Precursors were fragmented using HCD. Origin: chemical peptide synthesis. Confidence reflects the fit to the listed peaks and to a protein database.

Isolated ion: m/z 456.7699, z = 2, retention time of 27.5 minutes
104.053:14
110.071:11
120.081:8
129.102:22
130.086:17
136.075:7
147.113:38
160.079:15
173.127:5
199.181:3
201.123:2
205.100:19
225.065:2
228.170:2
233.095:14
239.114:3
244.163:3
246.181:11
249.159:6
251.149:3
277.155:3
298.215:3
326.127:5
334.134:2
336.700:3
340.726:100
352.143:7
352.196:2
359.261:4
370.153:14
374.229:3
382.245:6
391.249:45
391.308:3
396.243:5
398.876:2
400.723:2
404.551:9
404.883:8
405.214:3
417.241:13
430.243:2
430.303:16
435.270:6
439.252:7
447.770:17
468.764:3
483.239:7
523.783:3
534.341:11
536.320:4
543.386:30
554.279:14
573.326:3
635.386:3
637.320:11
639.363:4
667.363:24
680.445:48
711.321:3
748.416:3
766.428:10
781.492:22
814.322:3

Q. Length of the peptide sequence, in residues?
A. Length: 8 residues.

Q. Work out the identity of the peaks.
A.
340.73 y6^2+
680.45 y6
391.25 y7^2+
147.11 y1
543.39 y5
667.36 b6
781.49 y7
129.10 y1-18
205.10 a2
447.77 parent-18^2+
130.09 y1-17
430.30 y4
370.15 b3
233.10 b2
104.05 immonium M
554.28 b5
246.18 y2
110.07 immonium H
766.43 b7
483.24 b4
352.14 b3-18
382.25 y7-18^2+
435.27 int(HLAL)
359.26 y3
639.36 a6
239.11 int(TH)
251.15 int(HL)
748.42 b7-18
298.22 int(LAL)
228.17 y2-18
352.20 int(THL)

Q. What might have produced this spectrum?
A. MTHLALVK
Estimated confidence: secure, 99%
Alternatives: -

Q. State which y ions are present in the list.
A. y1, y2, y3, y4, y5, y6 and y7.

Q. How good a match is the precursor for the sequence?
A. A theoretical m/z of 456.7704 puts the error at -1.1 ppm.

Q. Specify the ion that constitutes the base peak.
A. m/z 340.726, ion y6^2+, the last 6 residues (HLALVK), charge 2+.

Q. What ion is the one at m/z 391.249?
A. The ion y7^2+ accounts for m/z 391.249: the last 7 residues (THLALVK), charge 2+.